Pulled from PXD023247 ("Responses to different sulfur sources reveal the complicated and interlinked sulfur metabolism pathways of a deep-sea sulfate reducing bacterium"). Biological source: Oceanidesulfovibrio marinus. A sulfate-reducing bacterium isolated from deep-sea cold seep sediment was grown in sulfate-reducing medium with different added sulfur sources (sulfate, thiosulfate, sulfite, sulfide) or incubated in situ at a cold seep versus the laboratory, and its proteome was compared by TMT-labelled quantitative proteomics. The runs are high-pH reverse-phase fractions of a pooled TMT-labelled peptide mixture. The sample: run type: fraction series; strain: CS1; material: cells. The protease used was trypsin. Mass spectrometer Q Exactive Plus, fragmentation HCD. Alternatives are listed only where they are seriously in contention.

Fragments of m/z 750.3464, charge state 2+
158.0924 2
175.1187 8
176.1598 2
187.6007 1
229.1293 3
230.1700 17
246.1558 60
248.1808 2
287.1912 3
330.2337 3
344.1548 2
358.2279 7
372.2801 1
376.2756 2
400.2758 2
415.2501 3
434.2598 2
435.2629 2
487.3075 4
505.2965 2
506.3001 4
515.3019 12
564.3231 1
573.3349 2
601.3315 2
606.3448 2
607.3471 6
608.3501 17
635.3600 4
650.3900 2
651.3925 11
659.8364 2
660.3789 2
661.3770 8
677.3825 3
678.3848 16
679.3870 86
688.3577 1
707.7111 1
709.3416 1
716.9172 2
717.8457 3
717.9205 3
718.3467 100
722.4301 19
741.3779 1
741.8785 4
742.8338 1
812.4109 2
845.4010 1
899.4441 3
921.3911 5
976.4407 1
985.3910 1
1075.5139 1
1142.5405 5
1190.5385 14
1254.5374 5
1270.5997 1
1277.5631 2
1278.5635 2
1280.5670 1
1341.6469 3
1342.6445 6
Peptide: [TMT6plex]-GLDM[Oxidation]SC[Carbamidomethyl]MVDAR
Chance of being right: 75%
Other contenders: [TMT6plex]-GLDMSC[Carbamidomethyl]M[Oxidation]VDAR, 20%
These differ only in where the modification sits.
Assigned peaks under the best match:
175.1187,y1
246.1558,y2
985.3910,y8
287.1912,b1
400.2758,b2
515.3019,b3
1254.5374,b9
158.0924,y1-NH3
229.1293,y2-NH3
344.1548,y3-NH3
921.3911,y8-CH4SO
845.4010,b6-CH4SO
976.4407,b7-CH4SO
1075.5139,b8-CH4SO
1190.5385,b9-CH4SO
372.2801,a2
487.3075,a3
718.3467,precursor-CH4SO(2+)
230.1700,cleaved tag